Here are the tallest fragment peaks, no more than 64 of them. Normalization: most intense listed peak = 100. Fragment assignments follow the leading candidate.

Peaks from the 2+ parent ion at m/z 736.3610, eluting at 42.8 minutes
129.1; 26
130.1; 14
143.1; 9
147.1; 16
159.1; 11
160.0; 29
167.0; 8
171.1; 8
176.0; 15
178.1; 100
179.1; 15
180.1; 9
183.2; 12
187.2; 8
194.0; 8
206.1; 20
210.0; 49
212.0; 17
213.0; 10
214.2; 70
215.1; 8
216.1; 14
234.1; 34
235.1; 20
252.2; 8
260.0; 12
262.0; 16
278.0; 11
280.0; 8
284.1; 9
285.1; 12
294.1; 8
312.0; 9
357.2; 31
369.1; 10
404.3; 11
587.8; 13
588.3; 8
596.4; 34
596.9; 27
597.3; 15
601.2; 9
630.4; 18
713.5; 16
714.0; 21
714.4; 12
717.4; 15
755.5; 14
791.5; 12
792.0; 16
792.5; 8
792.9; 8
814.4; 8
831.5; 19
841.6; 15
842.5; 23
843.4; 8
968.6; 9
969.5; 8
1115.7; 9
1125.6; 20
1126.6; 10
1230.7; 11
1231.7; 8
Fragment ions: y1 +K (147.1), y2 +S (234.1), y4 +GI (404.3), y6 +PE (630.4), y7 +S (717.4), y8 +N (831.5), y9 +H (968.6), y11 +DF (1230.7), b1 +(+57.02)-A (129.1), b3 +LD (357.2), b6 +FHN (755.5), b7 +S (842.5), b10 +PEG (1125.6), y2-H2O (216.1), a2 (214.2), b7 M+1 (843.4), b10 M+1 (1126.6), y11 M+1 (1231.7)
Top candidate: (+57.02)-ALDFHNSPEGISK (prob. 80%) or ALD(+57.02)FHNSPEGISK (prob. 5%) or anything else (prob. 15%)
These differ only in where the modification sits.
Observed mass: 1470.707 Da

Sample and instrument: Enzyme: trypsin. MS/MS fragmentation: HCD. Low-resolution MS/MS; allow 0.5 m/z on fragment masses.